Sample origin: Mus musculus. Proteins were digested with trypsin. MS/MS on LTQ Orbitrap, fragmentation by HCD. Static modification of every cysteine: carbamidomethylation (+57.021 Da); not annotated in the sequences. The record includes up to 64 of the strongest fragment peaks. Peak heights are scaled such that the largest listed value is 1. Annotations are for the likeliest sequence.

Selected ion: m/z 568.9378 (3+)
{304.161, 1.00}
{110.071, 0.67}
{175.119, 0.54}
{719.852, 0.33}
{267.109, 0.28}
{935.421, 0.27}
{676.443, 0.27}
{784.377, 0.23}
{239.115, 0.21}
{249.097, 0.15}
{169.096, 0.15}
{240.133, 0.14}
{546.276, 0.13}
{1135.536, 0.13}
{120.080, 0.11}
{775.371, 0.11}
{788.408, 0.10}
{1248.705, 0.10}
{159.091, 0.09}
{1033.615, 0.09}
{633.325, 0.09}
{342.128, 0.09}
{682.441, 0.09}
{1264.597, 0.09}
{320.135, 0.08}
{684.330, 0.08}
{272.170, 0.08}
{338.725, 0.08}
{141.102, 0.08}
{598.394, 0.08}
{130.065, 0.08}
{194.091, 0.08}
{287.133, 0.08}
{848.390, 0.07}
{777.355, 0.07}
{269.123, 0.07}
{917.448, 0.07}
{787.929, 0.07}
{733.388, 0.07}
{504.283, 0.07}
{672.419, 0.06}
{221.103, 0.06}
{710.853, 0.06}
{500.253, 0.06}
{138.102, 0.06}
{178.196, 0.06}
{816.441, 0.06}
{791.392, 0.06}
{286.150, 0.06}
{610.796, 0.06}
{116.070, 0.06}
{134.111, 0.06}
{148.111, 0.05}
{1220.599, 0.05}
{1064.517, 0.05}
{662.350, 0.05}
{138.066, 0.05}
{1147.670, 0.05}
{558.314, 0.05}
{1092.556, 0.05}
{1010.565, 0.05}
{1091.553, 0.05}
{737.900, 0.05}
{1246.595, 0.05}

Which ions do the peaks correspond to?
y1 +R 175.119
y2 +E 304.161
y6 777.355
y7 +A 848.390
y8 +S 935.421
y9 +K[+28.0313] 1091.553
y9^2 546.276
y10 +E 1220.599
y10^2 610.796
y11^2 +F 684.330
y12^2 +A 719.852
y13^2 +E 784.377
b2 +HE 267.109
b9^2 500.253
y2-18 286.150
y2-17 287.133
y12-18^2 710.853
y13-18^2 775.371
b2-18 249.097
b3-18 320.135
a2 239.115
AFEK[+28.0313] internal 504.283
H immonium 110.071
F immonium 120.080
W immonium 159.091
y9 iso1 1092.556

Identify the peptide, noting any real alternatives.
HEAFEK[+28.0313]SAATWDER - strong, 90%

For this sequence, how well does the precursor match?
theoretical_mz=568.9374; error=+0.7 ppm.

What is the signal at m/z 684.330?
m/z 684.330 is y11^2: the last 11 residues (FEKSAATWDER), charge 2+.

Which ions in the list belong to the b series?
b2 and b9.